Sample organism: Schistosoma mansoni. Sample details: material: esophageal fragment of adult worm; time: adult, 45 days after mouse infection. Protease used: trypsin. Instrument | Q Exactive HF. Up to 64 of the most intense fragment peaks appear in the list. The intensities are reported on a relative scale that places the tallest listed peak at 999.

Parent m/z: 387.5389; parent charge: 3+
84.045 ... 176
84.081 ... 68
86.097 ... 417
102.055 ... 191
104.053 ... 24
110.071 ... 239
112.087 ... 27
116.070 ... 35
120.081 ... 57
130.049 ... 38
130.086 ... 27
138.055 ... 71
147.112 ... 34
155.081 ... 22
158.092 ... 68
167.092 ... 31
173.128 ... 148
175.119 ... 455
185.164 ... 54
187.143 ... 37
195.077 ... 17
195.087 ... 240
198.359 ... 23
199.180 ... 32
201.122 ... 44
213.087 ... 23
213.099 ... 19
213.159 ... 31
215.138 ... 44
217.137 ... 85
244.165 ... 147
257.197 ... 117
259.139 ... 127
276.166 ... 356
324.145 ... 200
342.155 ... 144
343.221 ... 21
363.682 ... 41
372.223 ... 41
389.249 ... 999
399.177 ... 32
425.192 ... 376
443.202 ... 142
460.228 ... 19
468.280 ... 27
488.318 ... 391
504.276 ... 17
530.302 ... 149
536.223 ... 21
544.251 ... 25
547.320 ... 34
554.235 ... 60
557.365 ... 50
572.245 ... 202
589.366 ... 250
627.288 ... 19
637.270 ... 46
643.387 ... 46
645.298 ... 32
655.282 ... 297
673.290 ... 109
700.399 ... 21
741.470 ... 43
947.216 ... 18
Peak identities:
- 175.119: y(1)
- 276.166: y(2)
- 389.249: y(3)
- 488.318: y(4)
- 589.366: y(5)
- 195.087: b(2)
- 342.155: b(3)
- 443.202: b(4)
- 572.245: b(5)
- 673.290: b(6)
- 158.092: y(1)-NH3
- 259.139: y(2)-NH3
- 372.223: y(3)-NH3
- 700.399: y(6)-H2O
- 324.145: b(3)-H2O
- 425.192: b(4)-H2O
- 213.099: b(4)-H2O++
- 554.235: b(5)-H2O
- 655.282: b(6)-H2O
- 167.092: a(2)
- 544.251: a(5)
- 645.298: a(6)
- 173.128: int. TV-CO
- 185.164: int. VI-CO
- 187.143: int. IT-CO
- 201.122: int. TV
- 213.159: int. VI
- 215.138: int. IT
- 84.045: imm E-H2O
- 86.097: imm L/I
- 102.055: imm E
- 110.071: imm H
- 112.087: imm R-NH3
- 120.081: imm F
Candidate sequences:
1. HGFTETVITR (confidence 99%)
Modified residues: none | Calculated monoisotopic mass: 1159.5986 Da | Precursor mass error: -3.2 ppm | Cleavages seen: 8 of 9